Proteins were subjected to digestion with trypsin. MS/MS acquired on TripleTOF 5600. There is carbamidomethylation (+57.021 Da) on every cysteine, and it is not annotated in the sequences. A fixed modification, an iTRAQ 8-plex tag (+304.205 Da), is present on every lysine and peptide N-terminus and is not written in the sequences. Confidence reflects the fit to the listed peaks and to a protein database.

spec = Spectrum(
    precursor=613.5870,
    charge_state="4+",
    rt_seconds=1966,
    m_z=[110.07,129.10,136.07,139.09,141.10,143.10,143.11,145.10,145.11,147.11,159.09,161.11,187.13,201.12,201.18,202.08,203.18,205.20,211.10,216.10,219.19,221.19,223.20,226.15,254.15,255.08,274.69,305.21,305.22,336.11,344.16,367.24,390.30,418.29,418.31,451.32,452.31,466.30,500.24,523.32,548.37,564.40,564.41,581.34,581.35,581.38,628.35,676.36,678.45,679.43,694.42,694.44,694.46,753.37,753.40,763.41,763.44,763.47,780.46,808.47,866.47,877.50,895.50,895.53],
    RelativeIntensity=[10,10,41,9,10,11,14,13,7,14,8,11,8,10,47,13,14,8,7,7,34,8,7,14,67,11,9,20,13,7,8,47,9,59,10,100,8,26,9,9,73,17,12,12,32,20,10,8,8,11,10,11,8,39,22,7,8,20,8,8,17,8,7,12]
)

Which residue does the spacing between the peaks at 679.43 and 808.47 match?
The residue mass of glutamate (E) is 129.04, which matches the gap of 129.04.

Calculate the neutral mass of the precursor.
Using (m/z − 1.00728) × 4, the mass is 2450.319 Da.

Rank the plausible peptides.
{"LYISNLDYGVSNEDIK": "99%"}

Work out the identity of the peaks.
136.07 Y immonium
305.21 tag ion
390.30 a1
418.29 b1
451.32 y1
564.40 y2
581.35 b2
679.43 y3
694.44 b3
763.47 b4-18
808.47 y4
877.50 b5-18
895.53 b5

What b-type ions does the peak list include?
b1, b2, b3 and b5.

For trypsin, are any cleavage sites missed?
None were missed.